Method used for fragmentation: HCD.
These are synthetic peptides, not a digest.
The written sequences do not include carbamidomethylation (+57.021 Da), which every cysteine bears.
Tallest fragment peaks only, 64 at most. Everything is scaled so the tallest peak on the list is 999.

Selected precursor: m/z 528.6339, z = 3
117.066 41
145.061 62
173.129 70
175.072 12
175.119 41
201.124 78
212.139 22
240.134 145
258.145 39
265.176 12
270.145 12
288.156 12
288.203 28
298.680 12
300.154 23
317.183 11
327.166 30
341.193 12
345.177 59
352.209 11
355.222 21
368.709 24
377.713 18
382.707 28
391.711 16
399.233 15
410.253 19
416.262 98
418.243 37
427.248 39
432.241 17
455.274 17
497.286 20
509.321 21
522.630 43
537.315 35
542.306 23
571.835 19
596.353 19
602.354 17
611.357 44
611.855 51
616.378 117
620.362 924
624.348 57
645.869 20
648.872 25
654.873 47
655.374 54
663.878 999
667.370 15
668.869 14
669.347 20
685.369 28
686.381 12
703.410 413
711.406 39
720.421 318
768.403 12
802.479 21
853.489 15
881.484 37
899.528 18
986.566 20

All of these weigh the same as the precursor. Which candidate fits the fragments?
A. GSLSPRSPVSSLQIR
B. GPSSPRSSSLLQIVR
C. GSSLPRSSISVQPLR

Candidate A.

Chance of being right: 99%
Peak labels: 175.119 y1, 288.203 y2, 416.262 y3, 265.176 y4++, 616.378 y5, 703.410 y6, 352.209 y6++, 802.479 y7, 899.528 y8, 986.566 y9, 571.835 y10++, 620.362 y11++, 663.878 y12++, 720.421 y13++, 145.061 b2, 258.145 b3, 345.177 b4, 685.369 b7, 391.711 b8++, 881.484 b9, 399.233 y3-NH3, 686.381 y6-NH3, 611.357 y11-H2O++, 611.855 y11-NH3++, 654.873 y12-H2O++, 240.134 b3-H2O, 327.166 b4-H2O, 382.707 b8-H2O++, 432.241 b9-H2O++, 117.066 a2, 317.183 a4, 853.489 a9, 522.630 precursor-H2O+++, 173.129 int(SL-CO), 175.072 int(SS), 201.124 int(SL), 270.145 int(SLS-H2O), 288.156 int(SLS), 341.193 int(SPR), 537.315 int(PRSPV), 624.348 int(PRSPVS), 655.374 y12-H2O++ isotope